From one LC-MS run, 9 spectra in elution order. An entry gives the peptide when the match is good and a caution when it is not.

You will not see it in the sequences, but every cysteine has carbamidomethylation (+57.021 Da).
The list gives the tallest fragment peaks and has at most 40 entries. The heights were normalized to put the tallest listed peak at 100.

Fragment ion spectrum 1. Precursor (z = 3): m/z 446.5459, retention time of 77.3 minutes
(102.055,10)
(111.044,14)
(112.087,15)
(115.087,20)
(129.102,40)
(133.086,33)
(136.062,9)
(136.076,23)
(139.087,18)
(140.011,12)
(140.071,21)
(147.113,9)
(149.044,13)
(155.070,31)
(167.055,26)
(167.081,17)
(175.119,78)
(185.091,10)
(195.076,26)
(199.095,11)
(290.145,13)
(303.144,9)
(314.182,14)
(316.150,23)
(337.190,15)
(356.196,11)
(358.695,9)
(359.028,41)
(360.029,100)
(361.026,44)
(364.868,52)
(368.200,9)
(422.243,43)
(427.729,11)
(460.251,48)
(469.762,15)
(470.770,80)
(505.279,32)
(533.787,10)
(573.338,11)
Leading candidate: ETS[Phospho]PNRIGLDR
Certainty: near certain, 98%
Ions assigned:
| m/z | ion |
|---|---|
| 470.770 | y8 2+ |
| 175.119 | y1 |
| 460.251 | y4 |
| 422.243 | y7 2+ |
| 505.279 | y9-H3PO4 2+ |
| 112.087 | imm. R-NH3 |
| 314.182 | y8 3+ |
| 290.145 | y2 |
| 573.338 | y5 |
| 102.055 | a1 |

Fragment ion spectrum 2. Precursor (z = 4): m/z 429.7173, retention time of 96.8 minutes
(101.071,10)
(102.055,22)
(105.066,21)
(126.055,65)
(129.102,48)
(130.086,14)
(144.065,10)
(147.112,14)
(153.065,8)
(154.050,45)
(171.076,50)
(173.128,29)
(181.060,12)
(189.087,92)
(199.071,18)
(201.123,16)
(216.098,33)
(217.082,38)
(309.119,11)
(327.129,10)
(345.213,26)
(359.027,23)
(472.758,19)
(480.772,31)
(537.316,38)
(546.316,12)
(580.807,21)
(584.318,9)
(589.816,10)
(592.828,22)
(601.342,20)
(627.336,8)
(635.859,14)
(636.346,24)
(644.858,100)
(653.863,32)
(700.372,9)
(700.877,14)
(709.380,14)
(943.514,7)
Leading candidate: LSESQLSFRRS[Phospho]PTK
Certainty: toss-up, 55%
Alternatives: LSESQLS[Phospho]FRRSPTK (toss-up, 40%)
Ions assigned (top candidate):
| m/z | ion |
|---|---|
| 644.858 | y11-H3PO4 2+ |
| 129.102 | y1-H2O |
| 537.316 | y9-H3PO4 2+ |
| 480.772 | y8-H3PO4 2+ |
| 173.128 | a2 |
| 345.213 | y3 |
| 102.055 | imm. E |
| 601.342 | y10-H3PO4 2+ |
| 201.123 | b2 |
| 147.112 | y1 |
| 709.380 | y12-H3PO4 2+ |
| 130.086 | y1-NH3 |
| 101.071 | imm. Q |

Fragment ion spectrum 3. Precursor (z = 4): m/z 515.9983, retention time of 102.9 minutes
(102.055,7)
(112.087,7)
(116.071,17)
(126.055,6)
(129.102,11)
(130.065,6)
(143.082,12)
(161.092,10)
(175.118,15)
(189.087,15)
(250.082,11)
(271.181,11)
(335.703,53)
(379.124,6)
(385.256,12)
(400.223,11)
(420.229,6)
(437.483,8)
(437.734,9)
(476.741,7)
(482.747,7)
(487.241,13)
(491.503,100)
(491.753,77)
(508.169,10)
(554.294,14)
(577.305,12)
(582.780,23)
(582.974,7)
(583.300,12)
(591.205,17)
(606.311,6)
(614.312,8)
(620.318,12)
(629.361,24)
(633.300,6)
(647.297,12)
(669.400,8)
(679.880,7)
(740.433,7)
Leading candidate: S[Phospho]ESWARPRPDEERPLR
Certainty: toss-up, 55%
Alternatives: SES[Phospho]WARPRPDEERPLR (long shot, 35%)
Ions assigned (top candidate):
| m/z | ion |
|---|---|
| 491.503 | p-H3PO4 4+ |
| 491.753 | p-H3PO4 4+ isotope |
| 335.703 | y5 2+ |
| 582.780 | b10-H3PO4 2+ |
| 175.118 | y1 |
| 385.256 | y3 |
| 647.297 | b11-H3PO4 2+ |
| 400.223 | y6 2+ |
| 271.181 | y4 2+ |
| 112.087 | imm. R-NH3 |
| 476.741 | b8-H3PO4 2+ |
| 102.055 | imm. E |
| 420.229 | y13 4+ |

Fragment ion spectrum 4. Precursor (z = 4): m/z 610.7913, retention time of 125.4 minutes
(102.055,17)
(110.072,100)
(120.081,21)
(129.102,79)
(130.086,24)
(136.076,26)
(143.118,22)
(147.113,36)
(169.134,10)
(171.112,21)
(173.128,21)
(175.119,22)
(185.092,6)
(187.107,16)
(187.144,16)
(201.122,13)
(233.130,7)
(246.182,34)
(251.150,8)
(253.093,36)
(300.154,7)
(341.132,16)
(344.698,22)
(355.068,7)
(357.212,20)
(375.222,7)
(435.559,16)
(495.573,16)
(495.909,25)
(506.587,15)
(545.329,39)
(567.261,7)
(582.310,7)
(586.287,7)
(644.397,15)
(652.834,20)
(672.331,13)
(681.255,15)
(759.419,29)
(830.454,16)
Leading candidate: HDGTSNS[Phospho]PSKKYEVADVGIEVK
Certainty: likely, 65%
Alternatives: HDGTS[Phospho]NSPSKKYEVADVGIEVK (long shot, 15%); HDGT[Phospho]SNSPSKKYEVADVGIEVK (long shot, 5%)
Ions assigned (top candidate):
| m/z | ion |
|---|---|
| 110.072 | imm. H |
| 129.102 | y1-H2O |
| 545.329 | y5 |
| 147.113 | y1 |
| 253.093 | b2 |
| 246.182 | y2 |
| 759.419 | y7 |
| 136.076 | imm. Y |
| 130.086 | y1-NH3 |
| 143.118 | int. VA-CO |
| 171.112 | int. VA |
| 357.212 | y3-H2O |
| 102.055 | imm. E |
| 341.132 | b7-H3PO4 2+ |
| 830.454 | y8 |
| 681.255 | b7-H3PO4 |
| 644.397 | y6 |
| 375.222 | y3 |
| 300.154 | int. EVA |
| 185.092 | int. PS |

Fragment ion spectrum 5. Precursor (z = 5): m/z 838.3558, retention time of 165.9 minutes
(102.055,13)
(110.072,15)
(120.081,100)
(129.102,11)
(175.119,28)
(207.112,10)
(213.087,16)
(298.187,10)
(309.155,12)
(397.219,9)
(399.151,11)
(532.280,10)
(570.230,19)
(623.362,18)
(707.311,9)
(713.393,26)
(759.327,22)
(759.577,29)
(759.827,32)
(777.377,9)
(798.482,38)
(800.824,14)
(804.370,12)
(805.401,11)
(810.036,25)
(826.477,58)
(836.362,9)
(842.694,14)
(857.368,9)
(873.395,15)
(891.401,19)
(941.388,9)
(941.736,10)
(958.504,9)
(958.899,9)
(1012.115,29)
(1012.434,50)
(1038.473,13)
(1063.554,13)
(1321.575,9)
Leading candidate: AVRQS[Phospho]VTSFPDADAFHHQVHDDDLLS[Phospho]SSEEECKDR
Certainty: long shot, 30%
Alternatives: AVRQS[Phospho]VTSFPDADAFHHQVHDDDLLSSS[Phospho]EEECKDR (long shot, 15%); AVRQS[Phospho]VTSFPDADAFHHQVHDDDLLSS[Phospho]SEEECKDR (long shot, 10%)
Ions assigned (top candidate):
| m/z | ion |
|---|---|
| 120.081 | imm. F |
| 175.119 | y1 |
| 891.401 | b8-H2O |
| 570.230 | y9 2+ |
| 623.362 | b6-H3PO4 |
| 110.072 | imm. H |
| 1038.473 | b9-H2O |
| 102.055 | imm. E |
| 804.370 | b7-H2O |
| 399.151 | int. PDAD |
| 958.899 | y16-H3PO4 2+ |
| 958.504 | b9-H3PO4 |
| 1321.575 | b12-H2O |
| 707.311 | y5 |
| 836.362 | y6 |

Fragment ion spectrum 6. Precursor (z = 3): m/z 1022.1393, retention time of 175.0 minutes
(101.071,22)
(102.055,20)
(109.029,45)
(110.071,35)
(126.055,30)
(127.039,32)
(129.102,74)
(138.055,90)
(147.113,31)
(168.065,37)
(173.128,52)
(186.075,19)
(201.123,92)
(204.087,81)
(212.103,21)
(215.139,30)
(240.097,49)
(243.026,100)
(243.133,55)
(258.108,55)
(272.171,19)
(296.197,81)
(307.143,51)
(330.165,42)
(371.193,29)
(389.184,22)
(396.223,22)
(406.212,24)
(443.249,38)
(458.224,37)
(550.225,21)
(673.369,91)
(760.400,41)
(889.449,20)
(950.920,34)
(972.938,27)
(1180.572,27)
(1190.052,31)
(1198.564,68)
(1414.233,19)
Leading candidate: ISLEQPPNGSDT[Phospho]PNPEKYQESPGIQMK
Certainty: likely, 65%
Alternatives: ISLEQPPNGS[Phospho]DTPNPEKYQESPGIQMK (long shot, 20%)
Ions assigned (top candidate):
| m/z | ion |
|---|---|
| 201.123 | b2 |
| 673.369 | y6 |
| 296.197 | b3-H2O |
| 129.102 | y1-H2O |
| 1198.564 | y22-H3PO4 2+ |
| 173.128 | a2 |
| 330.165 | int. SLE |
| 760.400 | y7 |
| 443.249 | b4 |
| 458.224 | int. SLEQ |
| 147.113 | y1 |
| 371.193 | int. LEQ |
| 1180.572 | y10 |
| 406.212 | y3 |
| 101.071 | imm. Q |
| 389.184 | y3-NH3 |
| 396.223 | int. PGIQ |
| 889.449 | y8 |
| 102.055 | imm. E |

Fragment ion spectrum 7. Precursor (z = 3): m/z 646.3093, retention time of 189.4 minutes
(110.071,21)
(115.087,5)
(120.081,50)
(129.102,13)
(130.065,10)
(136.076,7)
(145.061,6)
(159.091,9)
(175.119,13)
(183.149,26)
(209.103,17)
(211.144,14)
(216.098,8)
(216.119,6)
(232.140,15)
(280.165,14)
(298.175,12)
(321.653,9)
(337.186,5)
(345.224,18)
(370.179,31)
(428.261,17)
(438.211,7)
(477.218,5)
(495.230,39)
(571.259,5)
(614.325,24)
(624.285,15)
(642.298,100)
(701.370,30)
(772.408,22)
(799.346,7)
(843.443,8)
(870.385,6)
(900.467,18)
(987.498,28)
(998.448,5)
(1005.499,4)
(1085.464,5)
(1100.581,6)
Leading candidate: HASAAGFPLSGAASWT[Phospho]LGR
Certainty: very likely, 90%
Alternatives: HASAAGFPLSGAAS[Phospho]WTLGR (long shot, 10%)
Ions assigned (top candidate):
| m/z | ion |
|---|---|
| 642.298 | b7 |
| 120.081 | imm. F |
| 495.230 | b6 |
| 370.179 | b8 2+ |
| 701.370 | y6-H3PO4 |
| 987.498 | y10-H3PO4 |
| 183.149 | int. PL-CO |
| 772.408 | y7-H3PO4 |
| 110.071 | imm. H |
| 900.467 | y9-H3PO4 |
| 345.224 | y3 |
| 428.261 | y4-H3PO4 |
| 209.103 | b2 |
| 232.140 | y2 |
| 624.285 | b7-H2O |
| 211.144 | int. PL |
| 280.165 | int. PLS-H2O |
| 175.119 | y1 |
| 298.175 | int. PLS |
| 321.653 | b7 2+ |
| 159.091 | imm. W |
| 216.098 | int. SGA |
| 843.443 | y8-H3PO4 |
| 438.211 | b5 |
| 799.346 | y6 |
| 145.061 | int. SG |
| 870.385 | y7 |
| 1100.581 | y11-H3PO4 |
| 477.218 | b6-H2O |
| 998.448 | y9 |

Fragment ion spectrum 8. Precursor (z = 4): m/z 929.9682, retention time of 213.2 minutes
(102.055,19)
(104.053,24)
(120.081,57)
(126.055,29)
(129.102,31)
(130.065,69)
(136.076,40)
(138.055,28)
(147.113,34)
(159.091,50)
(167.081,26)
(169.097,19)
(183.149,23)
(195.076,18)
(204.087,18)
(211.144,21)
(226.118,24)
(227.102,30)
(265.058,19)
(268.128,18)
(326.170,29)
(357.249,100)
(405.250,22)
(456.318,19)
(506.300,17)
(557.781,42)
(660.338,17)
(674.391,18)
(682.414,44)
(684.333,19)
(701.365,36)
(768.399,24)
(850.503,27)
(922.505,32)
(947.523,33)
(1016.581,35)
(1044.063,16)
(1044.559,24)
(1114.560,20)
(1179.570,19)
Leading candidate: AASLMNIPSTSSWSVPPPLTSVFTMPS[Phospho]PAPEVPLK
Certainty: toss-up, 60%
Ions assigned:
| m/z | ion |
|---|---|
| 357.249 | y3 |
| 120.081 | imm. F |
| 159.091 | imm. W |
| 682.414 | y6 |
| 557.781 | y10 2+ |
| 701.365 | b7 |
| 1016.581 | y10-H3PO4 |
| 147.113 | y1 |
| 129.102 | y1-H2O |
| 227.102 | int. PE |
| 326.170 | int. PEV |
| 850.503 | y8 |
| 1044.559 | y20-H3PO4 2+ isotope |
| 104.053 | imm. M |
| 183.149 | int. IP-CO |
| 405.250 | int. PPPL |
| 211.144 | int. IP |
| 1114.560 | y10 |
| 456.318 | y4 |
| 684.333 | b7-NH3 |
| 169.097 | int. PA |
| 102.055 | imm. E |
| 265.058 | int. PS[Phospho] |
| 506.300 | int. PPPLT |
| 1044.063 | y20-H3PO4 2+ |

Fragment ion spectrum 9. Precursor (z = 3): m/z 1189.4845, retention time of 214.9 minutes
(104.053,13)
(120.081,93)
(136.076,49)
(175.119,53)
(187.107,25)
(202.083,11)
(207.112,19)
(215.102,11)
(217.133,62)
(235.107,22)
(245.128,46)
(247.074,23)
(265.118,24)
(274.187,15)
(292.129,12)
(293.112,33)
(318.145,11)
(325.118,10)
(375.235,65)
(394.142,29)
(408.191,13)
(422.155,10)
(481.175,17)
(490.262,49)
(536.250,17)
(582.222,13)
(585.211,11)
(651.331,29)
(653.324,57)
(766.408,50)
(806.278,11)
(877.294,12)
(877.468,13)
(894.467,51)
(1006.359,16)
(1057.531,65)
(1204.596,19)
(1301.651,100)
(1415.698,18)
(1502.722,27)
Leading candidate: YEEGES[Phospho]EAESITS[Phospho]FMDVSNPFYQLYDTVR
Certainty: long shot, 30%
Alternatives: YEEGES[Phospho]EAES[Phospho]ITSFMDVSNPFYQLYDTVR (long shot, 25%); YEEGES[Phospho]EAESIT[Phospho]SFMDVSNPFYQLYDTVR (long shot, 15%); YEEGESEAES[Phospho]ITS[Phospho]FMDVSNPFYQLYDTVR (long shot, 10%)
Ions assigned (top candidate):
| m/z | ion |
|---|---|
| 1301.651 | y10 |
| 120.081 | imm. F |
| 375.235 | y3 |
| 1057.531 | y8 |
| 217.133 | int. PF-CO |
| 653.324 | y5 |
| 175.119 | y1 |
| 894.467 | y7 |
| 766.408 | y6 |
| 136.076 | imm. Y |
| 490.262 | y4 |
| 245.128 | int. PF |
| 293.112 | b2 |
| 394.142 | int. FMD |
| 651.331 | y10 2+ |
| 1502.722 | y12 |
| 187.107 | int. VS |
| 265.118 | a2 |
| 247.074 | int. MD |
| 1204.596 | y9 |
| 1415.698 | y11 |
| 536.250 | int. PFYQ |
| 1006.359 | b9-H3PO4 |
| 274.187 | y2 |
| 104.053 | imm. M |
| 408.191 | int. PFY |
| 292.129 | int. YQ |
| 215.102 | int. DV |
| 806.278 | b7-H3PO4 |
| 202.083 | int. SN |
| 422.155 | b3 |

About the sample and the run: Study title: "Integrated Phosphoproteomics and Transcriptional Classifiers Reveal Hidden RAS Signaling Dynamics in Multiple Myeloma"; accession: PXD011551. organism=Homo sapiens. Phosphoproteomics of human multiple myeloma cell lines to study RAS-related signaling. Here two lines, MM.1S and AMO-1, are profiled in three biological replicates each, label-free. Recorded for this sample: health: multiple myeloma; strain: AMO-1; extract: phosphopeptide enrichment (Fe3+-IMAC). The peptides result from digestion with trypsin. Note that the data were acquired on Q Exactive Plus with HCD fragmentation.